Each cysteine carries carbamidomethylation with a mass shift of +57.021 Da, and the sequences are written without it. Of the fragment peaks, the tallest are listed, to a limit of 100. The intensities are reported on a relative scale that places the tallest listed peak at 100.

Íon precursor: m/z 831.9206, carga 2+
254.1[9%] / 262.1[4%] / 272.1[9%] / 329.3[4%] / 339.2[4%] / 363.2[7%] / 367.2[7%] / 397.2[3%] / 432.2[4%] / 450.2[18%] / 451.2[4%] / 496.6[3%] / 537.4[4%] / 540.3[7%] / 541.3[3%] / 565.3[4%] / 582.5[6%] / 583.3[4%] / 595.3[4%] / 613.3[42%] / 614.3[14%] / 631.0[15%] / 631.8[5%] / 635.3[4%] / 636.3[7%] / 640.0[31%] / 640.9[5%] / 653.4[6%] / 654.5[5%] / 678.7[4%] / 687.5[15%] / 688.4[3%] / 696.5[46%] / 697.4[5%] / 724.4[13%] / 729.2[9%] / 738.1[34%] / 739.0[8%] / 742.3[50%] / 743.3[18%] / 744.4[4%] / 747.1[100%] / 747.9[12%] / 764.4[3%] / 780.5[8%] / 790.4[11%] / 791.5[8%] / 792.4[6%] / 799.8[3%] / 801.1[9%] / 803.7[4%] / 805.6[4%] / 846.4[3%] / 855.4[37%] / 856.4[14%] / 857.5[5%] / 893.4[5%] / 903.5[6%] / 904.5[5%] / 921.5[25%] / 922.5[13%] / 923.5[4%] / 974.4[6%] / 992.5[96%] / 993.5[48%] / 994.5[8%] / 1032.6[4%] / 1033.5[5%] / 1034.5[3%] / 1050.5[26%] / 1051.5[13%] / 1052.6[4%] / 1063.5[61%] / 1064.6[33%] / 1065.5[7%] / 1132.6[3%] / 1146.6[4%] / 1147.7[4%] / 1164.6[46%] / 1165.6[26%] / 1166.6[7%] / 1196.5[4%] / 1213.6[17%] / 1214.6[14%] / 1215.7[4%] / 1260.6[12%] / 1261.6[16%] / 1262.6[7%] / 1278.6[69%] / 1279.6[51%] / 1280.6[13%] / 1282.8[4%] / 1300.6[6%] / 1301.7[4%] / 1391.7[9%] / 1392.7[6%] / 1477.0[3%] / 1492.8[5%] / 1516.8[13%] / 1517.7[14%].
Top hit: GITINTAHIEYSTDK
ID confidence: near certain
Modified residues: none; Matched intensity: 79%; Backbone bonds with an ion: 13 of 14; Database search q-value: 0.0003; Source protein: Elongation factor Tu (tuf, Q600B6); Location: 66-80; Protein's organism: Mesomycoplasma hyopneumoniae; Precursor neutral mass: 1661.827 Da; Residues whose order the peaks leave open: G1-I2
What each peak is:
| m/z | ion |
|---|---|
| 262.1 | y2 |
| 363.2 | y3 |
| 450.2 | y4 |
| 613.3 | y5 |
| 742.3 | y6 |
| 855.4 | y7 |
| 992.5 | y8 |
| 1063.5 | y9 |
| 1164.6 | y10 |
| 1278.6 | y11 |
| 640.0 | y11²⁺ |
| 1391.7 | y12 |
| 696.5 | y12²⁺ |
| 1492.8 | y13 |
| 747.1 | y13²⁺ |
| 272.1 | b3 |
| 921.5 | b9 |
| 1050.5 | b10 |
| 1213.6 | b11 |
| 1300.6 | b12 |
| 1516.8 | b14 |
| 432.2 | y4-H2O |
| 595.3 | y5-H2O |
| 974.4 | y8-H2O |
| 1146.6 | y10-H2O |
| 1260.6 | y11-H2O |
| 1261.6 | y11-NH3 |
| 687.5 | y12-H2O²⁺ |
| 254.1 | b3-H2O |
| 367.2 | b4-H2O |
| 582.5 | b6-H2O |
| 653.4 | b7-H2O |
| 790.4 | b8-H2O |
| 903.5 | b9-H2O |
| 1032.6 | b10-H2O |
| 1033.5 | b10-NH3 |
| 1196.5 | b11-NH3 |
| 451.2 | y4+i |
| 614.3 | y5+i |
| 743.3 | y6+i |
| 856.4 | y7+i |
| 922.5 | b9+i |
| 993.5 | y8+i |
| 1034.5 | b10-NH3+i |
| 1051.5 | b10+i |
| 1064.6 | y9+i |
| 1147.7 | y10-H2O+i |
| 1165.6 | y10+i |
| 1214.6 | b11+i |
| 1262.6 | y11-NH3+i |
| 1279.6 | y11+i |
| 1301.7 | b12+i |
| 1392.7 | y12+i |
| 1517.7 | b14+i |

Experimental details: Species listed for the study: Mesomycoplasma hyopneumoniae 232 and Mycoplasma feriruminatoris. The sample: strain: 232; material: cells; medium: Hayflick medium without glucose with 0.5% sodium pyruvate; time: 48 h growth. Peptides were produced with trypsin as the protease. The fragmentation method was CID, and the measurements were made on LTQ Orbitrap Velos. Low-resolution MS/MS; allow 0.5 m/z on fragment masses.